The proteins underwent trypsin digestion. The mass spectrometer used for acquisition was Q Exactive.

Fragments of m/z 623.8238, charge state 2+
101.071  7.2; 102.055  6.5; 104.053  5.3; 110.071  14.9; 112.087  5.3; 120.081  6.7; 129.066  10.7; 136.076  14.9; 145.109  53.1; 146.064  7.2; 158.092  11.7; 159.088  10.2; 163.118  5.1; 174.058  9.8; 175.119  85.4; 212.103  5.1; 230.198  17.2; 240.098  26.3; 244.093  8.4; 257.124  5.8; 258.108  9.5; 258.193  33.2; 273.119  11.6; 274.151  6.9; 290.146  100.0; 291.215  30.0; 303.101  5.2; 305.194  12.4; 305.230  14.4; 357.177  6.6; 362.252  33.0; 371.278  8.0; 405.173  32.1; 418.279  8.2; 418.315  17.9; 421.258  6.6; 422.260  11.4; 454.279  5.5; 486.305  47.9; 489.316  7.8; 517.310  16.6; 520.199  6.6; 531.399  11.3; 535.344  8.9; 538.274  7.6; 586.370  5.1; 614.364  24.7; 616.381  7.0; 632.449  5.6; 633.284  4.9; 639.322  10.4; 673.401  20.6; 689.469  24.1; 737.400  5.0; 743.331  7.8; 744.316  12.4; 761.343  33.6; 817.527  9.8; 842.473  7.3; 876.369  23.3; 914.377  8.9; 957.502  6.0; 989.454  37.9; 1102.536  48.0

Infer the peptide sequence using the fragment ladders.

The precursor's neutral mass is 1245.633 Da, given m/z 623.8238 and charge 2+.

Take water plus a proton (19.018) as the start and read the y series from the C-terminus:
y1 175.119: +156.101 = R
y2 290.146: +115.027 = D
y3 405.173: +115.027 = D
y4 520.199: +115.026 = D
y5 633.284: +113.085 = L/I
y6 761.343: +128.059 = Q
y7 876.369: +115.026 = D
y8 989.454: +113.085 = L/I
From the end of the y ladder to the whole peptide (MH+): 257.19 = L/I with the terminal +144.10

b series from the N-terminal end, starting value H+ (1.007):
b1 258.193: +257.186 = L/I with the terminal +144.10
b2 371.278: +113.085 = L/I
b3 486.305: +115.027 = D
b4 614.364: +128.059 = Q
b6 842.473: +228.109 = tentatively D + L/I, or E + V, or M + P, order unknown
b7 957.502: +115.029 = D
From the last b ion up to MH+ less water: 271.13 = tentatively D + R, order unknown

Answer: the peptide is [+144.1021]-LLDQIDDDR, with calculated mass 1245.632 Da. The mass differences alone cannot distinguish L from I.

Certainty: confident, 99%
Peak identities: imm. Q at 101.071; imm. R-NH3 at 112.087; tag ion at 145.109; y1-NH3 at 158.092; y1 at 175.119; a1 at 230.198; int DQ at 244.093; b1 at 258.193; y2-NH3 at 273.119; y2 at 290.146; int LDQ at 357.177; b2 at 371.278; y3 at 405.173; b3 at 486.305; y4 at 520.199; a4 at 586.370; b4 at 614.364; y5 at 633.284; y6-H2O at 743.331; y6-NH3 at 744.316; y6 at 761.343; b6 at 842.473; y7 at 876.369; b7 at 957.502; y8 at 989.454